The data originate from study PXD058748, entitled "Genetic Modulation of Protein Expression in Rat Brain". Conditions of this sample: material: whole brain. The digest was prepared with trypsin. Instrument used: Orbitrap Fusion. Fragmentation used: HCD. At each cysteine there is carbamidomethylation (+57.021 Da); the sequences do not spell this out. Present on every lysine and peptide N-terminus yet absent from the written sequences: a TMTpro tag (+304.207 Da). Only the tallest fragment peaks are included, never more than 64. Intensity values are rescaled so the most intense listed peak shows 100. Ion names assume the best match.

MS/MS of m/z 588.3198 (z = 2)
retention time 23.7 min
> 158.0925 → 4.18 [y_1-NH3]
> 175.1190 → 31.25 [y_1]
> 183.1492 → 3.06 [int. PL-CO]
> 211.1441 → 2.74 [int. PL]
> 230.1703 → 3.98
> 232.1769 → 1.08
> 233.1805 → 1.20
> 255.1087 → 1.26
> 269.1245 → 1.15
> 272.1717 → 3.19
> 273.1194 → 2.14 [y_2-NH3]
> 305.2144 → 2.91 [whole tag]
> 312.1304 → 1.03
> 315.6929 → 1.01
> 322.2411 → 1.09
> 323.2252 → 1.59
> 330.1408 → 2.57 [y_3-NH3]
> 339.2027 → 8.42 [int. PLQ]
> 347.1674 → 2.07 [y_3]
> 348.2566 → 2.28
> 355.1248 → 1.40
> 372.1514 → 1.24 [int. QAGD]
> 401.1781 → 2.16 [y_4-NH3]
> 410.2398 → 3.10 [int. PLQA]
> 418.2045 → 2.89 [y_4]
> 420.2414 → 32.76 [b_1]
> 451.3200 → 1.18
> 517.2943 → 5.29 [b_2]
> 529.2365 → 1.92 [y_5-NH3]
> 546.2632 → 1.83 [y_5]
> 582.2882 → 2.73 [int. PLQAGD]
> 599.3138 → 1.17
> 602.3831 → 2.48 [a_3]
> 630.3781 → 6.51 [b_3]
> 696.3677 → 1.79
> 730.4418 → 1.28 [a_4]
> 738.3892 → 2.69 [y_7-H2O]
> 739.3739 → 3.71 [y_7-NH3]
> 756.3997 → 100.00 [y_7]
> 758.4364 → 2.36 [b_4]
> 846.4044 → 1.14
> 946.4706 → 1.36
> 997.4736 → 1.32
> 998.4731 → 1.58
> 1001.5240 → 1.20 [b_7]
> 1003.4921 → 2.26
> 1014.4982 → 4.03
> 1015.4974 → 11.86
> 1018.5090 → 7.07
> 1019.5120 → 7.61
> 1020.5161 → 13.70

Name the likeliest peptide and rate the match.
DPLQAGDR, 0.99

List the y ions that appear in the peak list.
y1, y3, y4, y5 and y7.

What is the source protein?
Adhesion G protein-coupled receptor L1 (Adgrl1, O88917), residues 166 to 173.

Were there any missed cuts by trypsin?
There are none.